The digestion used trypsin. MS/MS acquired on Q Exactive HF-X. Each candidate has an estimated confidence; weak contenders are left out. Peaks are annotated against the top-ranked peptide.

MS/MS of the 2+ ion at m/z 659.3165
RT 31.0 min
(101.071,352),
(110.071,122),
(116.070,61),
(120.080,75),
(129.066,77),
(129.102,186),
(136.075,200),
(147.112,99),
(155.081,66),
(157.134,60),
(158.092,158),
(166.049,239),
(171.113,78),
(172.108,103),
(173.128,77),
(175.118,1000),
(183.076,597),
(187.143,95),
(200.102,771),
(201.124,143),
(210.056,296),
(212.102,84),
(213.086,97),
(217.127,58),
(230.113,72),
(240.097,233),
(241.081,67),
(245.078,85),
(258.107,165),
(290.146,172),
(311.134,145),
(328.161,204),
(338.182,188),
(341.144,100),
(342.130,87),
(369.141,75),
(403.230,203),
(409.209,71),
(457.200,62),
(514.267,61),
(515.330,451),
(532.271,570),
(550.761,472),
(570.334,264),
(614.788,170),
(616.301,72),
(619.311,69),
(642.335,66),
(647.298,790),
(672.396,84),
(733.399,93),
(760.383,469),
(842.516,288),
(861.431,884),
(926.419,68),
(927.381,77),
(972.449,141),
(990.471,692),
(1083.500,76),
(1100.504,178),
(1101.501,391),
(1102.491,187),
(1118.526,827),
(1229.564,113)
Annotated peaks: 175.118 is y1, 290.146 is y2, 403.230 is y3, 532.271 is y4, 647.298 is y5, 760.383 is y6, 861.431 is y7, 990.471 is y8, 1118.526 is y9, 200.102 is b2, 328.161 is b3, 457.200 is b4, 158.092 is y1-NH3, 514.267 is y4-H2O, 1101.501 is y9-NH3, 550.761 is y9-H2O^2, 1229.564 is y10-NH3, 614.788 is y10-H2O^2, 183.076 is b2-NH3, 311.134 is b3-NH3, 172.108 is a2, 230.113 is internal QE-CO, 240.097 is internal QE-H2O, 245.078 is internal DE, 258.107 is internal QE, 101.071 is Q immonium
Candidate peptides:
- AQQETLDEIDR | 50%
- AQQETLDELDR | 50%
Leucine and isoleucine cannot be told apart here.
Precursor neutral mass: 1316.618 Da